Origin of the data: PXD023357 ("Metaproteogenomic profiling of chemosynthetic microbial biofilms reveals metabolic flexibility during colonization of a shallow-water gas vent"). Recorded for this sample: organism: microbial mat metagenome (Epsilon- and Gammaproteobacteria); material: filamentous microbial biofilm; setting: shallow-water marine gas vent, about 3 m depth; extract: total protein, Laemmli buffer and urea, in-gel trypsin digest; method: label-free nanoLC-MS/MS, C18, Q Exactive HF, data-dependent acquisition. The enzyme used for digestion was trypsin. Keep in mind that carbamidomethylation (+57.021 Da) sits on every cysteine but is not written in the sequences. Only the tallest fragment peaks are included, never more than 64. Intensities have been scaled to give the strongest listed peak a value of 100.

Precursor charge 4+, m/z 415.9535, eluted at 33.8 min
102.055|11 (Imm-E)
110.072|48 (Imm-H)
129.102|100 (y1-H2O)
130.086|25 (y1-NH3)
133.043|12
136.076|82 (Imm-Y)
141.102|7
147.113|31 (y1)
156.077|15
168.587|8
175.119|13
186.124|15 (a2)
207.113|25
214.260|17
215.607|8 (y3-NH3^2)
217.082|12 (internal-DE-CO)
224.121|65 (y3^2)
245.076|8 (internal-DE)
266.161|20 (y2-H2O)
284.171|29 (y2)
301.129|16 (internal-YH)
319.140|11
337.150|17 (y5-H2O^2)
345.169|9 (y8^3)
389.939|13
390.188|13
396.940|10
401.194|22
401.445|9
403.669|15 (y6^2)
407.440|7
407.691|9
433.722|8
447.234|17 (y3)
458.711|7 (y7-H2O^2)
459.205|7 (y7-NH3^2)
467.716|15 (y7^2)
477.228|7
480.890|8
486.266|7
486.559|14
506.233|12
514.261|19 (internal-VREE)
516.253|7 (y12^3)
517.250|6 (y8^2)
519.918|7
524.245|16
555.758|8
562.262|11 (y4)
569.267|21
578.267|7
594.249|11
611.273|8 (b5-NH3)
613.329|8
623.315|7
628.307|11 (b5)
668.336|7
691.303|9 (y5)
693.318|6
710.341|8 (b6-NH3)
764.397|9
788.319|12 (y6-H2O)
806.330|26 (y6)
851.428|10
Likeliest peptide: NVREEVKDEDYHK - 0.99
Modifications: none
Theoretical neutral mass: 1659.7853 Da
Error: -0.2 ppm
Matched intensity: 65%
Backbone bonds with an ion: 9 of 12
Observed mass: 1659.785 Da